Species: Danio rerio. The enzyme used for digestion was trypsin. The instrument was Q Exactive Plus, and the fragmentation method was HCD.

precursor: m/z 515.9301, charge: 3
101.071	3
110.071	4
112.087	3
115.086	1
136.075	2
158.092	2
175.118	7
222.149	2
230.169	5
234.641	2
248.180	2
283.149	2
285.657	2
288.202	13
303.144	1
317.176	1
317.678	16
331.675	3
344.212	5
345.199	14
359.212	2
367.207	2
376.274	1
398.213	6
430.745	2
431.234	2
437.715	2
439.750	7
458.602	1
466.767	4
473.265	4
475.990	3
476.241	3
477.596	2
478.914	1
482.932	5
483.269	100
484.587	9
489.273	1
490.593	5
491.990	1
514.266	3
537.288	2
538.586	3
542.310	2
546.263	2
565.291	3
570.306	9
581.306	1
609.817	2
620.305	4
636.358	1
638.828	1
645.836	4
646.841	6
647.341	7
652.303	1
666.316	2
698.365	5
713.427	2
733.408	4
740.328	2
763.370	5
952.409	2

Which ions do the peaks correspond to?
| m/z | ion |
|---|---|
| 175.118 | y1 |
| 344.212 | b2 |
| 570.306 | b4 |
| 698.365 | b5 |
| 158.092 | y1-NH3 |
| 398.213 | y4-H3PO4 |
| 439.750 | y8-H3PO4^2 |
| 581.306 | y11-H3PO4^2 |
| 542.310 | a4 |
| 483.269 | precursor-H3PO4^3 |
| 101.071 | imm Q |
| 112.087 | imm R-NH3 |
| 230.169 | cleaved tag |

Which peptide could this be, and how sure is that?
1) [+229.1629]-GGPEQPVRPGS[+79.9663]R (0.99)